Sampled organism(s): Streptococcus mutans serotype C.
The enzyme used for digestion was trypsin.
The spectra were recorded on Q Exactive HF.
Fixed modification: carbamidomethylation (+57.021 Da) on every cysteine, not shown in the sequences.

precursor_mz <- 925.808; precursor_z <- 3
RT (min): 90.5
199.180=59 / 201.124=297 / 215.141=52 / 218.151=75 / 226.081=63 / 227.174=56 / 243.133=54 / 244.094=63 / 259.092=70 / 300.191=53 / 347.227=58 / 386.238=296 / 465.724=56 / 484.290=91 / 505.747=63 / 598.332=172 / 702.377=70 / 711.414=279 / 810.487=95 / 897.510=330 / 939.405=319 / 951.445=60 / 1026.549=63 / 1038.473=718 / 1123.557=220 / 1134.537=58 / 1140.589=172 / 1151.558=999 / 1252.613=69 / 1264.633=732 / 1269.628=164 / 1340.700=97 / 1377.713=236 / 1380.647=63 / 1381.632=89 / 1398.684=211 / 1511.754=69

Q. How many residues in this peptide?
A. 24 residues long.

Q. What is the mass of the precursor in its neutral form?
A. First m/z − 1.00728, then × 3: 2774.402 Da.

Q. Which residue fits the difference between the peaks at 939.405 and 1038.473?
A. Measured gap 99.068 versus residue mass 99.068: a match to valine (V).

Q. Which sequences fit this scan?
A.
1. SLVEEEHDVILIEENESVLNHVTK (confident, 99%)

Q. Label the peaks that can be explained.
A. 347.227 = y3, 484.290 = y4, 598.332 = y5, 711.414 = y6, 810.487 = y7, 897.510 = y8, 1026.549 = y9, 1140.589 = y10, 1269.628 = y11, 1398.684 = y12, 1511.754 = y13, 201.124 = b2, 300.191 = b3, 939.405 = b8, 1038.473 = b9, 1151.558 = b10, 1264.633 = b11, 1377.713 = b12, 1123.557 = y10-NH3, 1252.613 = y11-NH3, 1381.632 = y12-NH3, 199.180 = int. IL-CO, 215.141 = int. IE-CO, 226.081 = int. EN-H2O, 227.174 = int. IL, 243.133 = int. IE, 244.094 = int. EN, 259.092 = int. EE